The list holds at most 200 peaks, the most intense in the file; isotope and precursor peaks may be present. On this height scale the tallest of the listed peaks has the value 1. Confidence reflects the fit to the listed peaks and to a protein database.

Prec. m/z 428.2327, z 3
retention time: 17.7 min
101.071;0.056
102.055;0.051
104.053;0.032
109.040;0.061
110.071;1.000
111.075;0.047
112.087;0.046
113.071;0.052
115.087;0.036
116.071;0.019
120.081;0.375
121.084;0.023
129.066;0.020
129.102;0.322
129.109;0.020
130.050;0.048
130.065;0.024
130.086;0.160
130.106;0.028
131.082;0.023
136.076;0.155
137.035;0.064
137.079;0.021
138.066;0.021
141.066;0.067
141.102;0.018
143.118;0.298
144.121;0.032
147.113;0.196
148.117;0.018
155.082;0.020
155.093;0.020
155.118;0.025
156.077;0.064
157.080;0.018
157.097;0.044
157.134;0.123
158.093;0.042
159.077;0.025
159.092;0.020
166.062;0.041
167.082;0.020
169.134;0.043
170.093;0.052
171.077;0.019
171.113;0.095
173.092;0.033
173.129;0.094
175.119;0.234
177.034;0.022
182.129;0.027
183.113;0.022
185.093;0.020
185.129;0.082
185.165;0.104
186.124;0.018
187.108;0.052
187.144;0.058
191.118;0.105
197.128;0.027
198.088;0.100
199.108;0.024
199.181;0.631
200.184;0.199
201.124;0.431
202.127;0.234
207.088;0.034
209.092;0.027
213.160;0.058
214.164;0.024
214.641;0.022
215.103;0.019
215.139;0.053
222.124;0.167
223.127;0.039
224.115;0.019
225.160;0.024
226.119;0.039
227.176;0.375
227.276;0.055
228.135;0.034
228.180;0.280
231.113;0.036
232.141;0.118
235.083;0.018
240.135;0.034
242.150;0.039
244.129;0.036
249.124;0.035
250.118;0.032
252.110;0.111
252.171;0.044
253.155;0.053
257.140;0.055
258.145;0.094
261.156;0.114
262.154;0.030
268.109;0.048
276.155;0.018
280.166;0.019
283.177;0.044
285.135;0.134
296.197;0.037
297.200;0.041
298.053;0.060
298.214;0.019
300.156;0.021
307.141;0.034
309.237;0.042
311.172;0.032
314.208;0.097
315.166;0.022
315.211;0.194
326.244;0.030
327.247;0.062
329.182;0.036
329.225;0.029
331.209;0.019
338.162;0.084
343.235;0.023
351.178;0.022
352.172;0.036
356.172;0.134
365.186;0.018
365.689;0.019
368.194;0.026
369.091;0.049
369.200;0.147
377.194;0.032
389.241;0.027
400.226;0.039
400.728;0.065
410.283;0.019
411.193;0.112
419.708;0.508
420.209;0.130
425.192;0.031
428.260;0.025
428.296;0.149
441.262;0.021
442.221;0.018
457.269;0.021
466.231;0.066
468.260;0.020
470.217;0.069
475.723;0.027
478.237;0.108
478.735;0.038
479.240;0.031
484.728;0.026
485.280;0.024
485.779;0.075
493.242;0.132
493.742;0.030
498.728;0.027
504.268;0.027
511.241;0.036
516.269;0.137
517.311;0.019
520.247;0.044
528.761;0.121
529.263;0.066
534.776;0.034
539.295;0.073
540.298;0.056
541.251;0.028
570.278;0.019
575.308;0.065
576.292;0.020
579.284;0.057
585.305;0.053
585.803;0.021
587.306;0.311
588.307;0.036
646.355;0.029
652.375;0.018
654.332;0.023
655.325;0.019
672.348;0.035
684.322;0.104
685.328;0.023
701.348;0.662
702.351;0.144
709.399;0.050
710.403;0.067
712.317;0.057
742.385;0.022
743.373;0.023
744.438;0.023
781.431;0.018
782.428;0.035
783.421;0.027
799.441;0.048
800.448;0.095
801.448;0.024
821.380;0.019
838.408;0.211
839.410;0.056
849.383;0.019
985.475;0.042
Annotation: 175.119 = y1 +R, 232.141 = y2 +G, 369.200 = y3 +H, 516.269 = y4 +F, 587.306 = y5 +A, 701.348 = y6 +N, 351.178 = y6++, 838.408 = y7 +H, 419.708 = y7++, 985.475 = y8 +F, 493.242 = y8++, 528.761 = y9++ +A, 585.305 = y10++ +I, 227.176 = b2 +II, 298.214 = b3 +A, 158.093 = y1-NH3, 352.172 = y3-NH3, 570.278 = y5-NH3, 684.322 = y6-NH3, 821.380 = y7-NH3, 411.193 = y7-NH3++, 484.728 = y8-NH3++, 520.247 = y9-NH3++, 199.181 = a2, 157.134 = int(IA-CO), 185.129 = int(IA), 224.115 = int(HN-CO), 252.110 = int(HN), 257.140 = int(FH-CO), 285.135 = int(FH), 356.172 = int(AFH), 470.217 = int(AFHN), 110.071 = H immonium, 112.087 = R-NH3 immonium, 120.081 = F immonium, 111.075 = H immonium isotope, 121.084 = F immonium isotope, 200.184 = a2 isotope, 420.209 = y7++ isotope, 493.742 = y8++ isotope, 529.263 = y9++ isotope, 585.803 = y10++ isotope, 588.307 = y5 isotope, 685.328 = y6-NH3 isotope, 702.351 = y6 isotope, 839.410 = y7 isotope
Peptide: IIAFHNAFHGR [99%]
Modified residues: none; Molecular formula: C60H87N19O13; Monoisotopic mass: 1281.6731 Da; Cleavages seen: 10 of 10; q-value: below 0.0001

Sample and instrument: Digestion: trypsin. These are HCD spectra.